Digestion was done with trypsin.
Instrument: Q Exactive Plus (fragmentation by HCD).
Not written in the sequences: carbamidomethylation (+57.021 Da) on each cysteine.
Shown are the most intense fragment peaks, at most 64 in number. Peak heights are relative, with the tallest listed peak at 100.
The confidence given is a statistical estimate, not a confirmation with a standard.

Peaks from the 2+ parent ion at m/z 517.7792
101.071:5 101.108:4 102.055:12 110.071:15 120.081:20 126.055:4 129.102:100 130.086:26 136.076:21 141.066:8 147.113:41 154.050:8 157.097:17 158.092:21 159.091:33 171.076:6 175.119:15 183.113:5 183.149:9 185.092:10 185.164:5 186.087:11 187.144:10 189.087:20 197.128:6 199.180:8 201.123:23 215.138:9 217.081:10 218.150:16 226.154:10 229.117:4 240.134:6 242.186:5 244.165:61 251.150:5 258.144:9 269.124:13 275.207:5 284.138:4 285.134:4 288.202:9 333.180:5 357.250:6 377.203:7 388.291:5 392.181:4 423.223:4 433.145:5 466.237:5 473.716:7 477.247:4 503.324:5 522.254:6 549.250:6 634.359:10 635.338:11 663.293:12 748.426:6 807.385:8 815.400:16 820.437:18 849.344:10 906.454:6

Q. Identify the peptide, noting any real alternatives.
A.
- NATIIYDPK: secure

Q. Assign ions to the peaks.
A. 101.108 = imm(K), 129.102 = y1-H2O, 130.086 = y1-NH3, 136.076 = imm(Y), 147.113 = y1, 158.092 = a2, 186.087 = b2, 226.154 = y2-H2O, 244.165 = y2, 269.124 = b3-H2O, 392.181 = internal-IYD, 522.254 = y4, 635.338 = y5, 748.426 = y6

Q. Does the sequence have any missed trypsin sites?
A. No missed sites.